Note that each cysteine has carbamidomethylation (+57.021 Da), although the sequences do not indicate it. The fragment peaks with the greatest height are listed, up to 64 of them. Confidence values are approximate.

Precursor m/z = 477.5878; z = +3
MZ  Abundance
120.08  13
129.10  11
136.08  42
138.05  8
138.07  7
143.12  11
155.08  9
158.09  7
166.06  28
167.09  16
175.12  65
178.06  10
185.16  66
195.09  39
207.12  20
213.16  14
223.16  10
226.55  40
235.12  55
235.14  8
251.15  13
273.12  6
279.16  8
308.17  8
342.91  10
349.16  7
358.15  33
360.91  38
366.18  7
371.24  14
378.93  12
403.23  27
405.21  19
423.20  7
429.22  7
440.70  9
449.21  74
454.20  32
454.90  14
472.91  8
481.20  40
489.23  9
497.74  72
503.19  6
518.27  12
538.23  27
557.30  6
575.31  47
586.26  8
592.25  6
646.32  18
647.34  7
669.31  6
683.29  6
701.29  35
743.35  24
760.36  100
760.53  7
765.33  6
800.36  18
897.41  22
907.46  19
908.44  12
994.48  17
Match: AKVEEEGLGLTER (confidence 0.90)
Formula: C60H103N17O23; Calculated mass: 1429.7413 Da; Precursor mass error: +0.2 ppm; Cleavages seen: 5 of 12
Fragment ions:
175.12: y1
575.31: y5
743.35: b7
405.21: y3
279.16: y5-H2O(2+)
429.22: y8-NH3(2+)
158.09: y1-NH3
557.30: b5
669.31: b6-NH3

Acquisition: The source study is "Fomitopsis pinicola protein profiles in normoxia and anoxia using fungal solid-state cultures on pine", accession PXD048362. The biological material was derived from Fomitopsis pinicola. Peptides were produced with trypsin as the protease. The spectra were recorded on Orbitrap Exploris 480.